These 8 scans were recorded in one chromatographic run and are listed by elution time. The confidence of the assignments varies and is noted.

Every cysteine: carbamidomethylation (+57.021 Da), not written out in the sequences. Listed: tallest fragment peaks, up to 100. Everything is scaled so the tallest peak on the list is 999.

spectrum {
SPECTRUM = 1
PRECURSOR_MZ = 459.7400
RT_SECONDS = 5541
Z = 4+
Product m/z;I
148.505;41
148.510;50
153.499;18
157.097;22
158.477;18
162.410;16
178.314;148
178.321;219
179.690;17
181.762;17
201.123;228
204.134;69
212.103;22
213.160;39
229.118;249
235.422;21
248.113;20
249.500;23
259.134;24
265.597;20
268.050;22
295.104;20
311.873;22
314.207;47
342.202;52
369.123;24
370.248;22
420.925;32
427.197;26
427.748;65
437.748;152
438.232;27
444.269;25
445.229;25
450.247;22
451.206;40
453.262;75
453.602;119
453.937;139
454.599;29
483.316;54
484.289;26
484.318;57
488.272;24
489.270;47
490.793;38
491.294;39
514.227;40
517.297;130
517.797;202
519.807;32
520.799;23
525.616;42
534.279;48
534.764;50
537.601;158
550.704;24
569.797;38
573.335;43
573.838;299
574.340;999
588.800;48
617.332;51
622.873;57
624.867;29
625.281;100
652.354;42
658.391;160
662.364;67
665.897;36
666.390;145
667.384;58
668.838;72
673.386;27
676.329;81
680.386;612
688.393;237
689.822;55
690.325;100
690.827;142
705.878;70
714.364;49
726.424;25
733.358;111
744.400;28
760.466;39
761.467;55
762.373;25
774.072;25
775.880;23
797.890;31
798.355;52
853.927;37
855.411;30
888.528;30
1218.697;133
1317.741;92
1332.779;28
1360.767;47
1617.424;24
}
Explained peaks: 517.297 is y4, 726.424 is z6, 662.364 is z11++, 705.878 is z12++, 427.197 is c3, 514.227 is c4, 798.355 is c6, 668.838 is c11++, 733.358 is c12++, 853.927 is c14++
Leading candidate: FDFSHFEAIKPEQIK
P(correct): 0.45
Not ruled out: FDFSHFEAIKPEQLK (prob. 0.45)

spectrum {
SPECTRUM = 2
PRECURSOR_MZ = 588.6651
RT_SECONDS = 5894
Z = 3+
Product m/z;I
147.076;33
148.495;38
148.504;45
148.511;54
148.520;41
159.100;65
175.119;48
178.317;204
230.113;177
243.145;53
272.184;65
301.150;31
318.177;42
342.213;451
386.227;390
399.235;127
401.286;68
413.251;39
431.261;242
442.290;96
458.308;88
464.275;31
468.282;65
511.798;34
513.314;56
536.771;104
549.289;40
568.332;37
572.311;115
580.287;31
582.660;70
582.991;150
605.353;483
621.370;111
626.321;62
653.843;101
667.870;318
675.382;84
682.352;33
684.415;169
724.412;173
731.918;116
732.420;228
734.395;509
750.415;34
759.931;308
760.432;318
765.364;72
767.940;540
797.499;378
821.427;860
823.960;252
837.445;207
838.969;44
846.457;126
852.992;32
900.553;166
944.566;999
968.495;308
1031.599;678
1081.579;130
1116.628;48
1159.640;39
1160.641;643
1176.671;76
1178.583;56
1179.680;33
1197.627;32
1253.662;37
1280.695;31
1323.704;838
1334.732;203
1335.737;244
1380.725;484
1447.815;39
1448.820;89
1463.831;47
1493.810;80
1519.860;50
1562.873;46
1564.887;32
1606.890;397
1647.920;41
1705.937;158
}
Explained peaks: 175.119 is y1, 401.286 is y3, 458.308 is y4, 621.370 is y5, 750.415 is y6, 837.445 is y7, 1463.831 is y12, 732.420 is y12++, 767.940 is y13++, 159.100 is z1, 272.184 is z2, 442.290 is z4, 605.353 is z5, 734.395 is z6, 821.427 is z7, 968.495 is z8, 1081.579 is z9, 1334.732 is z11, 667.870 is z11++, 1447.815 is z12, 724.412 is z12++, 759.931 is z13++, 823.960 is z14++, 230.113 is b2, 301.150 is b3, 464.275 is b8++, 572.311 is b10++, 653.843 is b11++, 682.352 is b12++, 318.177 is c3, 431.261 is c4, 684.415 is c6, 797.499 is c7, 944.566 is c8, 1031.599 is c9, 1160.641 is c10, 1323.704 is c11, 1380.725 is c12, 1493.810 is c13, 1606.890 is c14, 1335.737 is z11+H, 1448.820 is z12+H, 1519.860 is z13+H, 1647.920 is z14+H, 1159.640 is c10-H, 582.660 is parent-H2O+++, 582.991 is parent-NH3+++, 760.432 is z13++ isotope
Leading candidate: TQALRPIFSEYGLIR
P(correct): 0.99

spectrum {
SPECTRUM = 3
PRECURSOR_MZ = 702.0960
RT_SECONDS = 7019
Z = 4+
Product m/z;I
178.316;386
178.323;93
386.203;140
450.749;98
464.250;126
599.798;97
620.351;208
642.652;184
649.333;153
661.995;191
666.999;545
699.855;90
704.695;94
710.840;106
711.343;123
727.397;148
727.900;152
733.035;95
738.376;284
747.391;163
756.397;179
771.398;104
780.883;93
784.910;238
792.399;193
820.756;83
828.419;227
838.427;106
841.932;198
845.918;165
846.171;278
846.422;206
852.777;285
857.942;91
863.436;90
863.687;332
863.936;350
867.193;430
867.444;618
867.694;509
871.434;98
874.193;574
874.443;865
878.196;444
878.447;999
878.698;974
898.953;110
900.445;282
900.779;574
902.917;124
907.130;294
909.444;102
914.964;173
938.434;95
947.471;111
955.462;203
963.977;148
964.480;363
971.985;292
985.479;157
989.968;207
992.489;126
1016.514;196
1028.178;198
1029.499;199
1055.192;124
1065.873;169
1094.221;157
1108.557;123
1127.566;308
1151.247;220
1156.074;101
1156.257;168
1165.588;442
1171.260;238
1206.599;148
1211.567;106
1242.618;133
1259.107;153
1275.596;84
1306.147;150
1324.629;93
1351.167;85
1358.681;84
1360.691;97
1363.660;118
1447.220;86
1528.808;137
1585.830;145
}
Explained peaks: 710.840 is y11++, 828.419 is z7, 780.883 is z12++, 902.917 is z14++, 938.434 is z15++, 989.968 is c16++, 1324.629 is c22++, 1211.567 is b11-H2O, 711.343 is y11++ isotope
Leading candidate: CLEPSLLTADEREWFNAYHAQVR
P(correct): 0.90

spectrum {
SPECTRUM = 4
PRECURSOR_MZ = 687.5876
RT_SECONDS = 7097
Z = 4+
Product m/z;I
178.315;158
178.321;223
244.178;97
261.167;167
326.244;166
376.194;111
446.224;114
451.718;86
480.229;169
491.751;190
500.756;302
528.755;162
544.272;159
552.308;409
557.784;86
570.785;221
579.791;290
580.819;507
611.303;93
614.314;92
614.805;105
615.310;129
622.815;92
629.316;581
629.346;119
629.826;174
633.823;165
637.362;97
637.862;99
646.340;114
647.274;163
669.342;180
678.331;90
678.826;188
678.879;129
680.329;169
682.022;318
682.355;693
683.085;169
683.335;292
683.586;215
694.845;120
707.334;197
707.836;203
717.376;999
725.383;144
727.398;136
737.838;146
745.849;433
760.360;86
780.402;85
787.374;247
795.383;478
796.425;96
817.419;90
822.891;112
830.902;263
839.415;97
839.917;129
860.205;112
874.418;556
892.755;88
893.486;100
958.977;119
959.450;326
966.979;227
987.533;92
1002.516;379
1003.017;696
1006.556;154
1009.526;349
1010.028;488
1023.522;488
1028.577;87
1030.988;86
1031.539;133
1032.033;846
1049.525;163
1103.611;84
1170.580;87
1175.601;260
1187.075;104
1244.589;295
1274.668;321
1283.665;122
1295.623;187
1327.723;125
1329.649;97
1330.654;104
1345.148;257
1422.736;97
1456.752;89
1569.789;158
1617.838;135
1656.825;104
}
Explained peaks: 622.815 is y10++, 680.329 is y11++, 745.849 is y12++, 795.383 is y13++, 830.902 is y14++, 874.418 is y15++, 1330.654 is y23++, 557.784 is z9++, 614.805 is z10++, 737.838 is z12++, 787.374 is z13++, 822.891 is z14++, 1030.988 is z18++, 1187.075 is z21++, 1244.589 is z22++, 500.756 is b9++, 544.272 is b10++, 579.791 is b11++, 694.845 is b13++, 261.167 is c2, 376.194 is c3, 817.419 is c7, 1175.601 is c11, 1274.668 is c12, 1295.623 is c23++, 491.751 is b9-H2O++, 570.785 is b11-H2O++, 446.224 is c4-H, 683.085 is parent-H2O++++, 683.335 is parent-NH3++++, 615.310 is z10++ isotope, 683.586 is parent-NH3++++ isotope
Leading candidate: SRDALQESLSAVMDNEADELELRR
P(correct): 0.99
Looks chimeric with: LADESICIGPPLATNSYLK (3+), giving 629.316 is b6, 725.383 is y6, 796.425 is y7, 959.450 is b9, 1006.556 is y9, 1103.611 is y10

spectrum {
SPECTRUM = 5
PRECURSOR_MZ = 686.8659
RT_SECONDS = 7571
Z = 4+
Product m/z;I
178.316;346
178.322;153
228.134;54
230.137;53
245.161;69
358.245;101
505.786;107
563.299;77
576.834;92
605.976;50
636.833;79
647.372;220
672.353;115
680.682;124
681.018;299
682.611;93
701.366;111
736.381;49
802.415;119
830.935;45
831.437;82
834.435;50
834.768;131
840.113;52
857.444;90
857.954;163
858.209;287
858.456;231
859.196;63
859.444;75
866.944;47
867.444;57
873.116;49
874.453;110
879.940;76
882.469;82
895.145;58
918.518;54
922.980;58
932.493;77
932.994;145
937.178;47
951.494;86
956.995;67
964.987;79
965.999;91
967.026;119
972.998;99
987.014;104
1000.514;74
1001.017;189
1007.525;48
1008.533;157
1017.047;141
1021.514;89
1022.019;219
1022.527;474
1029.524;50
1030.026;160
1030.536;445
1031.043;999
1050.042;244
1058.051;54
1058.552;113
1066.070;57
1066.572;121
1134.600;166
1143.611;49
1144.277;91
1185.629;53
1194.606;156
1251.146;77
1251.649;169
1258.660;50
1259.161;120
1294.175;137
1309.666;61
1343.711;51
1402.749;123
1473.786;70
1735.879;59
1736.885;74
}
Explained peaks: 1058.051 is y20++, 1259.161 is y24++, 230.137 is z2, 882.469 is z8, 505.786 is z9++, 563.299 is z10++, 636.833 is z11++, 672.353 is z12++, 736.381 is z14++, 857.444 is z16++, 1050.042 is z20++, 1194.606 is z23++, 1251.146 is z24++, 834.435 is z24+++, 228.134 is b2, 245.161 is c2, 358.245 is c3, 647.372 is c6, 918.518 is c9, 1402.749 is c14, 1473.786 is c15, 1735.879 is c17, 932.493 is c18++, 1066.070 is c21++, 1134.600 is c22++, 1258.660 is c24++, 1294.175 is c25++, 682.611 is parent-NH3++++, 834.768 is z24+++ isotope, 857.954 is z16++ isotope, 858.456 is z16++ 2nd isotope, 932.994 is c18++ isotope, 1058.552 is y20++ isotope, 1066.572 is c21++ isotope, 1251.649 is z24++ isotope, 1736.885 is c17 isotope
Leading candidate: LNLTSTSLANLEAGAFDKLPGHTFAR
P(correct): 0.99

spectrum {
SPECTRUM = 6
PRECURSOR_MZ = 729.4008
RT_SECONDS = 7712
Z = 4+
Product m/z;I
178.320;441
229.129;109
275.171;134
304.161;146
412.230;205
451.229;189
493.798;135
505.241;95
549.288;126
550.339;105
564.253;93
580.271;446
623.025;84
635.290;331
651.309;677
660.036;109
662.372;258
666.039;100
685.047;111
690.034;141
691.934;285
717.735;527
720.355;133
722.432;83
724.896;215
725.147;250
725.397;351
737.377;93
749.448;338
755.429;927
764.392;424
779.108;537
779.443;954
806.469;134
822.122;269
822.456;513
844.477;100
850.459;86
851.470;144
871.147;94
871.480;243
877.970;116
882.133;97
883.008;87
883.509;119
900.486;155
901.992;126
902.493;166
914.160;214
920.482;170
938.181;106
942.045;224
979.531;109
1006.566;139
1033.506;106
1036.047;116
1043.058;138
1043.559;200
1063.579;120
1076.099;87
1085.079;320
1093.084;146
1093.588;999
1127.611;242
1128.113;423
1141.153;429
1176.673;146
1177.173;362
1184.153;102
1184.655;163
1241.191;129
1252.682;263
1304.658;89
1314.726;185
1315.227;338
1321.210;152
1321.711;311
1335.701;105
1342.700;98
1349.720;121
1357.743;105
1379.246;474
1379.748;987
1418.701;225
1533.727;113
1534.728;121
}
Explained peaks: 304.161 is y2, 451.229 is y3, 580.271 is y4, 651.309 is y5, 764.392 is y6, 920.482 is y8, 1357.743 is y25++, 564.253 is z4, 635.290 is z5, 1033.506 is z9, 1304.658 is z12, 1418.701 is z13, 1533.727 is z14, 1127.611 is z21++, 1184.153 is z22++, 1252.682 is z23++, 1321.210 is z24++, 1349.720 is z25++, 883.008 is b17++, 1076.099 is b21++, 717.735 is b21+++, 755.429 is b22+++, 779.108 is b23+++, 822.122 is b24+++, 871.147 is b25+++, 914.160 is b26+++, 275.171 is c3, 412.230 is c4, 549.288 is c5, 662.372 is c6, 493.798 is c9++, 550.339 is c10++, 691.934 is c13++, 749.448 is c14++, 806.469 is c15++, 942.045 is c18++, 1006.566 is c19++, 1141.153 is c22++, 1176.673 is c23++, 1241.191 is c24++, 1314.726 is c25++, 1379.246 is c26++, 1534.728 is z14+H, 724.896 is parent-H2O++++, 725.147 is parent-NH3++++, 725.397 is parent-NH3++++ isotope, 779.443 is b23+++ isotope, 822.456 is b24+++ isotope, 871.480 is b25+++ isotope, 883.509 is b17++ isotope, 1128.113 is z21++ isotope, 1177.173 is c23++ isotope, 1184.655 is z22++ isotope, 1315.227 is c25++ isotope, 1321.711 is z24++ isotope, 1379.748 is c26++ isotope
Leading candidate: SIGHHLKPVLIVADNGLTEGVLAEFER
P(correct): 0.99

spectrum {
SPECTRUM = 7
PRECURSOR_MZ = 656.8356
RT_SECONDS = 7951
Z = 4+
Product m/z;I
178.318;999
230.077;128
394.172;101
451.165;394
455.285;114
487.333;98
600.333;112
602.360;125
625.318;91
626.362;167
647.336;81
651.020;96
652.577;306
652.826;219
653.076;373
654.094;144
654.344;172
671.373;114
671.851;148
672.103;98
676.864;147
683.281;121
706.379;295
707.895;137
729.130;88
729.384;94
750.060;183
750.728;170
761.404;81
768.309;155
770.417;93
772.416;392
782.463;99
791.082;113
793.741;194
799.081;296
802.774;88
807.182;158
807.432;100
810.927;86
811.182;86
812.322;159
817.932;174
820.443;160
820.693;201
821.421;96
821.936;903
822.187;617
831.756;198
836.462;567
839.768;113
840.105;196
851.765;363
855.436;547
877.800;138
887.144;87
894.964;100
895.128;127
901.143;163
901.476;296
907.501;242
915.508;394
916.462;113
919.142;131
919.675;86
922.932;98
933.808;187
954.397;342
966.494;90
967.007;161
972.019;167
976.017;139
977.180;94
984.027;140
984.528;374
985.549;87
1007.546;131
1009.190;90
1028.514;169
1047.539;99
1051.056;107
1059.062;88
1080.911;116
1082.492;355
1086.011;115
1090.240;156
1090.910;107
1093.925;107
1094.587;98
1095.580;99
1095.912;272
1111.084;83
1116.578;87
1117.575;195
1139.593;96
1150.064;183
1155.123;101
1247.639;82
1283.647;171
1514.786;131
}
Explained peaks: 915.508 is y17++, 1059.062 is y20++, 706.379 is y20+++, 750.060 is y21+++, 799.081 is y22+++, 455.285 is z4, 782.463 is z7, 626.362 is z12++, 707.895 is z13++, 772.416 is z14++, 836.462 is z15++, 907.501 is z17++, 972.019 is z18++, 1007.546 is z19++, 1051.056 is z20++, 1116.578 is z21++, 793.741 is z22+++, 831.756 is z23+++, 230.077 is b2, 394.172 is c3, 683.281 is c6, 812.322 is c7, 954.397 is c9, 1082.492 is c10, 1028.514 is c19++, 1086.011 is c20++, 1150.064 is c21++, 652.577 is parent-NH3++++, 652.826 is parent-NH3++++ isotope, 653.076 is parent-NH3++++ 2nd isotope
Leading candidate: DNFMSAEAAKEYGLIDAVIDKRPA
P(correct): 0.90

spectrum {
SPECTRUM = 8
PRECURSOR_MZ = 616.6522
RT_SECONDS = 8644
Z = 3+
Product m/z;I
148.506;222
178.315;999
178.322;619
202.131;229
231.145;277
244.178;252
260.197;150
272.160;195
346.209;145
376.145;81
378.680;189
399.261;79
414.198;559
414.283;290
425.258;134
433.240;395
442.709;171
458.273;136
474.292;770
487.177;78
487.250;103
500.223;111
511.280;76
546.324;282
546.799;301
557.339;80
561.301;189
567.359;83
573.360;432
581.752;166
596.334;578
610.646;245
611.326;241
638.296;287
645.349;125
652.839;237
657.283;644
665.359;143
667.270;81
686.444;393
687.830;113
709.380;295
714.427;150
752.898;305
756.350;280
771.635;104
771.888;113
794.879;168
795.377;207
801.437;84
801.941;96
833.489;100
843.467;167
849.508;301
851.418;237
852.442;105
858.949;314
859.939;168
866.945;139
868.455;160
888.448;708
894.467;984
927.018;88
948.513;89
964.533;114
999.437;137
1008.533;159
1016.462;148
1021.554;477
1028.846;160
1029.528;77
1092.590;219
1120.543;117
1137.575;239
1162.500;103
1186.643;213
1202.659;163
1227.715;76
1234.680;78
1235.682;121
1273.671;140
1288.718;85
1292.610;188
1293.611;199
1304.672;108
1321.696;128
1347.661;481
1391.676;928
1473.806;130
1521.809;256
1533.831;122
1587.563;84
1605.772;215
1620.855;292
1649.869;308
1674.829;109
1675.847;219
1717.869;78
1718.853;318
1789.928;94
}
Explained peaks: 260.197 is y2, 474.292 is y4, 573.360 is y5, 686.444 is y6, 849.508 is y7, 425.258 is y7++, 964.533 is y8, 1021.554 is y9, 511.280 is y9++, 1092.590 is y10, 546.799 is y10++, 596.334 is y11++, 244.178 is z2, 458.273 is z4, 557.339 is z5, 833.489 is z7, 948.513 is z8, 1288.718 is z12, 1473.806 is z14, 801.437 is z15++, 858.949 is z16++, 487.177 is b4, 657.283 is b6, 756.350 is b7, 999.437 is b10, 1162.500 is b11, 376.145 is c3, 1016.462 is c10, 1292.610 is c12, 1391.676 is c13, 1605.772 is c15, 1718.853 is c16, 610.646 is parent-H2O+++, 801.941 is z15++ isotope, 1293.611 is c12 isotope
Leading candidate: DDQQGIVAGDYIVDVLK
P(correct): 0.99
Looks chimeric with: VNSFISLTEELALSQAK (3+), giving 346.209 is y3, 433.240 is y4, 546.324 is y5, 561.301 is b5, 1120.543 is b10, 1202.659 is y11, 1304.672 is b12

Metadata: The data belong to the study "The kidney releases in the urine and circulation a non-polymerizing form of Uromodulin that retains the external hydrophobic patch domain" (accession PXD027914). Sample details: organism: Homo sapiens; method: Orbitrap Fusion Lumos, trypsin digest, EThcD. Enzymatic digestion was performed using trypsin. The fragmentation method was EThcD.